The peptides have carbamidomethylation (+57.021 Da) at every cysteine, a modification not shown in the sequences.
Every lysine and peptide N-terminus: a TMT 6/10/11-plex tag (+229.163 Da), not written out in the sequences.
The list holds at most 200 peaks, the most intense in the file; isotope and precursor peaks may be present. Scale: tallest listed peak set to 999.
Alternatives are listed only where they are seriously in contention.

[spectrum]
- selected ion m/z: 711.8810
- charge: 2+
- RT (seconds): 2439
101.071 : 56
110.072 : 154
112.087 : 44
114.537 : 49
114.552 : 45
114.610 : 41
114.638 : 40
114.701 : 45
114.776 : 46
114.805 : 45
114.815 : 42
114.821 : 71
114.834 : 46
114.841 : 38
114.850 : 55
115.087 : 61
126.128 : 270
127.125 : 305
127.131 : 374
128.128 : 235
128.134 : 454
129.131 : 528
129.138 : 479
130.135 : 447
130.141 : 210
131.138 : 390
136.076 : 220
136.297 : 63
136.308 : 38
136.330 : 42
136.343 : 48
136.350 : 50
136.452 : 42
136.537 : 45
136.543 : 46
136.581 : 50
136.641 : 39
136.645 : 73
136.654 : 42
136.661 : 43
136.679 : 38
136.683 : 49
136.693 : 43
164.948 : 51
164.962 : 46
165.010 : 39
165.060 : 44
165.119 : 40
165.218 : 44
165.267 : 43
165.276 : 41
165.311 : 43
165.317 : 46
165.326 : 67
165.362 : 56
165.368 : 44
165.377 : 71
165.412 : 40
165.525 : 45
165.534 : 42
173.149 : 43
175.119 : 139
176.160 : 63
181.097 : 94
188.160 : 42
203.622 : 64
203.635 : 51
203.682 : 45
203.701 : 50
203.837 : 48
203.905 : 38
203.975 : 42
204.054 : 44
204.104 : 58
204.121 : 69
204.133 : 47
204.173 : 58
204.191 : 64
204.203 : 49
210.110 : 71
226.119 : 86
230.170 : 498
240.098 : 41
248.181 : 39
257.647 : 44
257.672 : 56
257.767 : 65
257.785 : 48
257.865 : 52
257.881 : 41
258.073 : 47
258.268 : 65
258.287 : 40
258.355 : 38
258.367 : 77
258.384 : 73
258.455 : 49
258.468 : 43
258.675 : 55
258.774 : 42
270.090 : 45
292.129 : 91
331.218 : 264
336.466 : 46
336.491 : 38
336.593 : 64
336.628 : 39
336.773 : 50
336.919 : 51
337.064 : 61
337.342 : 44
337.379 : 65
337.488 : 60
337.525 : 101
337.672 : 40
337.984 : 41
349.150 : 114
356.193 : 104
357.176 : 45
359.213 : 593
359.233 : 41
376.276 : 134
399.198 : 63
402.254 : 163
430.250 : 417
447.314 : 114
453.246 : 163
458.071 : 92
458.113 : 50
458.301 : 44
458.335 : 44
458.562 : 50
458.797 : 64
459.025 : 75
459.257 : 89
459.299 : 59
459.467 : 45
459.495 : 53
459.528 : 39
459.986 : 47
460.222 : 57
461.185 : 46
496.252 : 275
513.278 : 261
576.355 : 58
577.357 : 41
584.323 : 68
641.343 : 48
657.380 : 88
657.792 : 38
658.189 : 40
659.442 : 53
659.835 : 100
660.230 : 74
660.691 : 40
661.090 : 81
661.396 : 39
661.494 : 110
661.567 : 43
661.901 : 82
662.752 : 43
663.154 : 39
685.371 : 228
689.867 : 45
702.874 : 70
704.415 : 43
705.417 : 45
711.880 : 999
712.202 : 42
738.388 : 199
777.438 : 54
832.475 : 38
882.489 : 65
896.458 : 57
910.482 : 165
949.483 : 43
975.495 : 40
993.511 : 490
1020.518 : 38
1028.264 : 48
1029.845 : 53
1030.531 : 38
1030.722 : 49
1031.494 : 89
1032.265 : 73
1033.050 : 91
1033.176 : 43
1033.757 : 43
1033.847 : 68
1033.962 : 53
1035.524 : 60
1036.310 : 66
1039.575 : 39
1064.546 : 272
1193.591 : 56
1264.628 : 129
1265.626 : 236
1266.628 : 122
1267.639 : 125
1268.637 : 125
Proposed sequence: EAPGTPQPPGSR (confident)
Modifications: only the fixed ones | Elemental formula: C58[13C]4H100N17[15N]O20 | Calculated mass: 1421.7466 Da | Error: +0.6 ppm | Cleavages seen: 7 of 11 | From protein: NHS-like protein 3 (Nhsl3, A2A7S8) | Location: 179-190 | Taxon: Mus musculus | Precursor neutral mass: 1421.747 Da
Peak labels:
101.071 imm(Q)
112.087 imm(R-NH3)
126.128 tag reporter
127.125 tag reporter
127.131 tag reporter
128.128 tag reporter
128.134 tag reporter
129.131 tag reporter
129.138 tag reporter
130.135 tag reporter
130.141 tag reporter
131.138 tag reporter
175.119 y1+
226.119 internal APG
230.170 cleaved tag
331.218 a1+
359.213 b1+
399.198 y4-NH3+
402.254 a2+
430.250 b2+
496.252 y5-NH3+
513.278 y5+
584.323 b4+
657.380 a5+
685.371 b5+
702.874 precursor-H2O++
711.880 precursor++
738.388 y7+
882.489 a7+
896.458 y9+
910.482 b7+
975.495 y10-H2O+
993.511 y10+
1064.546 y11+

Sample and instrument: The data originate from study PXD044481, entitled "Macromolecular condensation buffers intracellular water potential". The sample was prepared from Mus musculus. Protease used: trypsin. Instrument: Q Exactive; fragmentation: HCD.